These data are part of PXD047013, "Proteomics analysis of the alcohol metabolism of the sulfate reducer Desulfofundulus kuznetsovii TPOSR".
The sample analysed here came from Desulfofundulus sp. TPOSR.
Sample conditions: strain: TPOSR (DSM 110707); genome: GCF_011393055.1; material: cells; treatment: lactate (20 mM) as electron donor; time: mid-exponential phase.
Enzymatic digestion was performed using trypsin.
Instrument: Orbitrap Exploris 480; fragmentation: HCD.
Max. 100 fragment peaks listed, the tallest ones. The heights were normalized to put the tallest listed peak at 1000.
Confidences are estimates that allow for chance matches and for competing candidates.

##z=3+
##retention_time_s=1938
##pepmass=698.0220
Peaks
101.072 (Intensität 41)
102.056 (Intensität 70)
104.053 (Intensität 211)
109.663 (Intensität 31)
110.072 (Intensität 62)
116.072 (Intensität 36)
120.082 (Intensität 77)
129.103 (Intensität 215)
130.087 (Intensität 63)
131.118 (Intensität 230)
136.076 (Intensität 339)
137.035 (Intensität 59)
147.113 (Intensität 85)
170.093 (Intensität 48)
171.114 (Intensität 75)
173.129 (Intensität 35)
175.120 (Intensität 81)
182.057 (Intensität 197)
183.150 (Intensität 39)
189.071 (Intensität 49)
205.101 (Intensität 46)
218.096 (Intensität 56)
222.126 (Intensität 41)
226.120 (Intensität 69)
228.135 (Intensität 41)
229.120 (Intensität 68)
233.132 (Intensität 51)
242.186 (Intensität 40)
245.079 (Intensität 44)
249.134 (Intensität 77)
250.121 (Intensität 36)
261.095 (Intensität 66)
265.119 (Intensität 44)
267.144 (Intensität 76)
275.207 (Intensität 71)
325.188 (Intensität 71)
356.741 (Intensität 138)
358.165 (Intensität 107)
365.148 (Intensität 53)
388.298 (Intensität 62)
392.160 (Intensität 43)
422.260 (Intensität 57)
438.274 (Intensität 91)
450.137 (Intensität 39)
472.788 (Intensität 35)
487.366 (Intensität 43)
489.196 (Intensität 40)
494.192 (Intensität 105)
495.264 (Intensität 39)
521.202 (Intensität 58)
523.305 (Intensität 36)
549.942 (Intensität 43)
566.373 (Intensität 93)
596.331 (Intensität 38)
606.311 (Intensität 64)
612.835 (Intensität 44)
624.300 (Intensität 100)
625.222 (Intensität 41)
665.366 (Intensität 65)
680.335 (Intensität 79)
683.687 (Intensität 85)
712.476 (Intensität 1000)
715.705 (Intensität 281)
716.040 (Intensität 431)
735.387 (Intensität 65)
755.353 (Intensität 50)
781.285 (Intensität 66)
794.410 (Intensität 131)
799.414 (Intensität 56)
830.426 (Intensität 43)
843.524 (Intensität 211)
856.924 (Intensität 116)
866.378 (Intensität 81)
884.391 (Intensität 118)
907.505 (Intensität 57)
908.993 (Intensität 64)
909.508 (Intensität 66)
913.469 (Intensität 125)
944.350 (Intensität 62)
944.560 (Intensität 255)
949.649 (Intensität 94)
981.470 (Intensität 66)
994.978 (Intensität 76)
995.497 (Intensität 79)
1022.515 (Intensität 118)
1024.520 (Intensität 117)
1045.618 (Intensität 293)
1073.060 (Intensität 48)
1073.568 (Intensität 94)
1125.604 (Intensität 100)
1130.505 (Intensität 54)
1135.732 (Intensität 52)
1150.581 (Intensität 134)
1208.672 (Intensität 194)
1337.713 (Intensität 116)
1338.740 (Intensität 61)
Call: LH[Oxidation]LDEMEYTTMPQVLKK, near certain
Monoisotopic mass: 2091.0380 Da
Error: +2.9 ppm
Stretches of unproven order: L1-H2, P12-Q13
Assigned peaks:
147.11 y1
275.21 y2
388.30 y3
487.37 y4
712.48 y6
356.74 y6++
843.52 y7
422.26 y7++
944.56 y8
472.79 y8++
1045.62 y9
523.31 y9++
1208.67 y10
1337.71 y11
799.41 y13++
856.92 y14++
913.47 y15++
267.14 b2
495.26 b4
624.30 b5
755.35 b6
884.39 b7
129.10 y1-H2O
130.09 y1-NH3
596.33 y10-NH3++
981.47 y16-NH3++
249.13 b2-H2O
866.38 b7-H2O
1130.51 b9-H2O
226.12 int. PQ
228.14 int. QV
229.12 int. LD
242.19 int. LK
245.08 int. DE
261.10 int. EM
265.12 int. YT
325.19 int. PQV
358.17 int. LDE
438.27 int. PQVL
566.37 int. PQVLK
101.07 imm. Q
102.06 imm. E
104.05 imm. M
110.07 imm. H
136.08 imm. Y